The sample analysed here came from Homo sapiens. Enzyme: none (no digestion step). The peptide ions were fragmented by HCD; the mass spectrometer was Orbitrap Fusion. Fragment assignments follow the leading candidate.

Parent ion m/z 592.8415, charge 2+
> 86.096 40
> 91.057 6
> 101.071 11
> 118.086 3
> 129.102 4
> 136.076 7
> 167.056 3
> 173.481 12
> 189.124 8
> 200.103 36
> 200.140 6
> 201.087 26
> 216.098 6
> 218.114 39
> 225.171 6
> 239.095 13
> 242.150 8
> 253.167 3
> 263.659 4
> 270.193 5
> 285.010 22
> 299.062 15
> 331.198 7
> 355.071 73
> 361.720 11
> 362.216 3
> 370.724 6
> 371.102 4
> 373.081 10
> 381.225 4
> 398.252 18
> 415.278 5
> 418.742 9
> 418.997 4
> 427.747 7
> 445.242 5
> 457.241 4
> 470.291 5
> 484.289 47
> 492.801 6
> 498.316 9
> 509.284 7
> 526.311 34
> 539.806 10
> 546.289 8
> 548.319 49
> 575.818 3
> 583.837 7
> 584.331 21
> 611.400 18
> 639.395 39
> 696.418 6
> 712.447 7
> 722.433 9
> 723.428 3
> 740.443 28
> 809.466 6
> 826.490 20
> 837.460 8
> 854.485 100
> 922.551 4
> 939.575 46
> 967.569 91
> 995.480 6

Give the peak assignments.
218.114 is y2; 331.198 is y3; 445.242 is y4; 546.289 is y5; 270.193 is b2; 398.252 is b3; 526.311 is b4; 639.395 is b5; 740.443 is b6; 370.724 is b6++; 854.485 is b7; 427.747 is b7++; 967.569 is b8; 484.289 is b8++; 548.319 is b9++; 200.103 is y2-H2O; 201.087 is y2-NH3; 253.167 is b2-NH3; 381.225 is b3-NH3; 509.284 is b4-NH3; 722.433 is b6-H2O; 361.720 is b6-H2O++; 837.460 is b7-NH3; 418.742 is b7-H2O++; 539.806 is b9-NH3++; 498.316 is a4; 611.400 is a5; 712.447 is a6; 826.490 is a7; 939.575 is a8; 583.837 is parent-H2O++; 584.331 is parent-NH3++; 216.098 is int(TN); 242.150 is int(LQ); 457.241 is int(QITN); 86.096 is imm(L/I); 101.071 is imm(Q)

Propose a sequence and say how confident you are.
1. RLQQITNIQA (99%)

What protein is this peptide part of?
HAUS augmin-like complex subunit 2 (HAUS2, Q9NVX0), residues 49 to 58.